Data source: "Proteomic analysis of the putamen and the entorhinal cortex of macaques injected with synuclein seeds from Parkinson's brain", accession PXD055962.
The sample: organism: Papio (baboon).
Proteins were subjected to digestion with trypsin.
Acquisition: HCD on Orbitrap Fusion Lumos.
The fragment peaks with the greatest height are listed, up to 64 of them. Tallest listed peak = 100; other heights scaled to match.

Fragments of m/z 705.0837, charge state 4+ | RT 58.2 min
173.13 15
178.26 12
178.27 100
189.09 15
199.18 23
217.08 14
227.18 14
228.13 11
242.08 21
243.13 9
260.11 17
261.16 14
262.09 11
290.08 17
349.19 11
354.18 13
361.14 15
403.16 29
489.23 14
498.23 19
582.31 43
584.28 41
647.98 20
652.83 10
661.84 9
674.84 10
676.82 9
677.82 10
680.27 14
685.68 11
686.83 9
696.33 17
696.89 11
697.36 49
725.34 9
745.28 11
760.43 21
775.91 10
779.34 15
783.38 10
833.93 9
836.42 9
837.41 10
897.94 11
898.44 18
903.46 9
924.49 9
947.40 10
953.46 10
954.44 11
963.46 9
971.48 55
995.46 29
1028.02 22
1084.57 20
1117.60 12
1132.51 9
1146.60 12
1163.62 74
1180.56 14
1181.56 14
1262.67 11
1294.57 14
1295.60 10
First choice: GSDTC[+57.0215]ELIFEDC[+57.0215]KVPAANILGHENK, very strong
Mods: carbamidomethylation on C5 and carbamidomethylation on C12
Elemental formula: C119H189N33O42S2
Monoisotopic mass: 2816.3109 Da
Mass error: -1.9 ppm
Share of listed intensity explained: 55%
Bonds covered: 12 of 24
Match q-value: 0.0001
Observed mass: 2816.306 Da
Order not shown by the fragments: G1-T4, C5-E6, E10-D11, C12-K13, P15-A17, N18-I19, G21-E23, N24-K25
Fragment ions: 1163.62 y11 | 971.48 y17^2 | 697.36 y6 | 582.31 y11^2 | 584.28 y5 | 403.16 int C[+57.0215]EL | 199.18 int LI-28 | 1028.02 y18^2 | 242.08 b3-18 | 647.98 y17^3 | 1084.57 y19^2 | 898.44 y16^2 isotope | 290.08 int C[+57.0215]E | 361.14 b4 | 189.09 int DT-28 | 217.08 int DT | 261.16 y2 | 227.18 int LI | 354.18 int PAAN | 1146.60 y11-17 | 228.13 int NI | 685.68 y18^3 | 1262.67 y12 | 349.19 y6^2 | 262.09 int TC[+57.0215] | 897.94 y16^2 | 745.28 b7-18 | 775.91 y14^2 | 924.49 y8 | 243.13 int EL